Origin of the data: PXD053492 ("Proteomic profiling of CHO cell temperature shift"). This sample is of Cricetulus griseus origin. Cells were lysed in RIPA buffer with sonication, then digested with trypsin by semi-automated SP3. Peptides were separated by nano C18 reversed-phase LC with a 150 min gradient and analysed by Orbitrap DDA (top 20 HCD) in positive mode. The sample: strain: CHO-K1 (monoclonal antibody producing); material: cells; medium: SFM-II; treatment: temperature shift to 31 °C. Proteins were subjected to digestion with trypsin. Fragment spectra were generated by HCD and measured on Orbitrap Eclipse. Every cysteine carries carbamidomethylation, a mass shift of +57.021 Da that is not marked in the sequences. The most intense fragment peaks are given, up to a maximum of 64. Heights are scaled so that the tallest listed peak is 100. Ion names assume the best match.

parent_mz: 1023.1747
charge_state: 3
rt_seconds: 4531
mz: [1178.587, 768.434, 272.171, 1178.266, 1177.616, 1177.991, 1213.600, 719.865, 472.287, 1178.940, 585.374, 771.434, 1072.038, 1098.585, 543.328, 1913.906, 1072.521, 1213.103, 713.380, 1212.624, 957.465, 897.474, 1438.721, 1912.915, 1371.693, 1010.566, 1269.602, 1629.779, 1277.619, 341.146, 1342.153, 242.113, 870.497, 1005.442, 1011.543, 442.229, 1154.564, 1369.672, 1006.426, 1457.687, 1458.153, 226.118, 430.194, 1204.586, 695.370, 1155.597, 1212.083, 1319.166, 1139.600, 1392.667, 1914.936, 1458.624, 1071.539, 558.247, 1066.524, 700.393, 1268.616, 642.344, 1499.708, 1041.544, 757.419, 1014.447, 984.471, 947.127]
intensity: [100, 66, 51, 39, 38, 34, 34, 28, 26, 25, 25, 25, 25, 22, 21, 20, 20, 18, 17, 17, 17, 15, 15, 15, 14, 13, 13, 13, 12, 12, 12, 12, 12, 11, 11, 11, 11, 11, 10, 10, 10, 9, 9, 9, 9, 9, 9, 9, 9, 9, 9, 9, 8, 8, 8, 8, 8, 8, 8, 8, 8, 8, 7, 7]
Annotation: 472.29 [y4], 585.37 [y5 +L], 700.39 [y6 +D], 771.43 [y7 +A], 870.50 [y8 +V], 1098.59 [y11 +GGN], 1212.62 [y12 +N], 1438.72 [y14 +PE], 719.87 [y14++], 1912.92 [y19], 1154.56 [y23++], 1155.60 [b12], 1629.78 [b17], 242.11 [b3-H2O], 1369.67 [b15-NH3], 1005.44 [b21-NH3++], 341.15 [int ENP], 430.19 [int TDVN], 1913.91 [y19 isotope]
Proposed peptides:
1. STAATDVNGLKPSGSENPENGGNVADLPLSR: good
Elemental formula: C126H207N39O50; Calculated monoisotopic mass: 3066.4854 Da; Intensity explained: 27%; Bond coverage: 10 of 30; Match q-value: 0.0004; Measured neutral mass: 3066.502 Da; Residues the ladder does not order: S1-N8, G9-P12, S13-N17, P18-E19, G21-N23, P28-R31